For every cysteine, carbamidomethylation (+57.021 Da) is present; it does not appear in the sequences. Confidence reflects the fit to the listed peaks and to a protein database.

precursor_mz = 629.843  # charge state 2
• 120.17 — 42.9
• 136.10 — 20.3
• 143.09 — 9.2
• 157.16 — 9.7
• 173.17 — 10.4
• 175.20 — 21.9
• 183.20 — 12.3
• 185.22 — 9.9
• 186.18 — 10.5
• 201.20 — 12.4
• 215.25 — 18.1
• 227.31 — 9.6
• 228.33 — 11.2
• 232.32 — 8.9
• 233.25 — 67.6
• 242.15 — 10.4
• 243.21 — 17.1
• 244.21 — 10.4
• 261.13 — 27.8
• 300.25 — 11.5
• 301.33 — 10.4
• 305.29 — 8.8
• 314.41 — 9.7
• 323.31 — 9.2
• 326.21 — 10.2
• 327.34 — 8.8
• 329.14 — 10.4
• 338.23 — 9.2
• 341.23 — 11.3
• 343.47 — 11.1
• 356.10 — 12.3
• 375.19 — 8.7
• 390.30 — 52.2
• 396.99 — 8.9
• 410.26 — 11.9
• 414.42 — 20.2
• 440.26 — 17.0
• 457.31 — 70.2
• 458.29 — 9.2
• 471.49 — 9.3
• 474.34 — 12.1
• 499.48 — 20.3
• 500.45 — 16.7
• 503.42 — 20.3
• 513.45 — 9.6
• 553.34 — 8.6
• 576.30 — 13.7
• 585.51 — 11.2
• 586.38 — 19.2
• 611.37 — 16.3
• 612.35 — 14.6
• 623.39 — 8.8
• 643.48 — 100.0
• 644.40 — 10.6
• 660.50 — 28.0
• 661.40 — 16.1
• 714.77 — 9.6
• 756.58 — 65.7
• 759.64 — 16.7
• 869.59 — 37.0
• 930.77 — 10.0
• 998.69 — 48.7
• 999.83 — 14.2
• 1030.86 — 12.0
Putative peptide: FIELLGEPGQR [0.99]
Mods: none; Monoisotopic mass: 1257.6717 Da; Bonds covered: 7 of 10; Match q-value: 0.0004; Protein match: 6-phosphogluconate dehydrogenase (DR_1595, Q9RU02); Residues the ladder does not order: F1-I2, P8-Q10
Ions assigned:
• 120.17 — 42.9 "none"
• 136.10 — 20.3 "none"
• 143.09 — 9.2 "none"
• 157.16 — 9.7 "y1-18"
• 173.17 — 10.4 "none"
• 175.20 — 21.9 "y1"
• 183.20 — 12.3 "none"
• 185.22 — 9.9 "none"
• 186.18 — 10.5 "none"
• 201.20 — 12.4 "none"
• 215.25 — 18.1 "none"
• 227.31 — 9.6 "none"
• 228.33 — 11.2 "none"
• 232.32 — 8.9 "none"
• 233.25 — 67.6 "a2"
• 242.15 — 10.4 "none"
• 243.21 — 17.1 "b2-18"
• 244.21 — 10.4 "none"
• 261.13 — 27.8 "b2"
• 300.25 — 11.5 "none"
• 301.33 — 10.4 "none"
• 305.29 — 8.8 "none"
• 314.41 — 9.7 "none"
• 323.31 — 9.2 "none"
• 326.21 — 10.2 "none"
• 327.34 — 8.8 "none"
• 329.14 — 10.4 "none"
• 338.23 — 9.2 "none"
• 341.23 — 11.3 "none"
• 343.47 — 11.1 "none"
• 356.10 — 12.3 "none"
• 375.19 — 8.7 "none"
• 390.30 — 52.2 "b3"
• 396.99 — 8.9 "none"
• 410.26 — 11.9 "none"
• 414.42 — 20.2 "none"
• 440.26 — 17.0 "none"
• 457.31 — 70.2 "y4"
• 458.29 — 9.2 "y4+i"
• 471.49 — 9.3 "none"
• 474.34 — 12.1 "none"
• 499.48 — 20.3 "none"
• 500.45 — 16.7 "none"
• 503.42 — 20.3 "b4"
• 513.45 — 9.6 "none"
• 553.34 — 8.6 "none"
• 576.30 — 13.7 "none"
• 585.51 — 11.2 "none"
• 586.38 — 19.2 "y5"
• 611.37 — 16.3 "none"
• 612.35 — 14.6 "none"
• 623.39 — 8.8 "none"
• 643.48 — 100.0 "y6"
• 644.40 — 10.6 "y6+i"
• 660.50 — 28.0 "none"
• 661.40 — 16.1 "none"
• 714.77 — 9.6 "none"
• 756.58 — 65.7 "y7"
• 759.64 — 16.7 "none"
• 869.59 — 37.0 "y8"
• 930.77 — 10.0 "none"
• 998.69 — 48.7 "y9"
• 999.83 — 14.2 "y9+i"
• 1030.86 — 12.0 "none"

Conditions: Cleavage enzyme: trypsin. The method of fragmentation was HCD. MS2 resolution: low (0.5 m/z tolerance).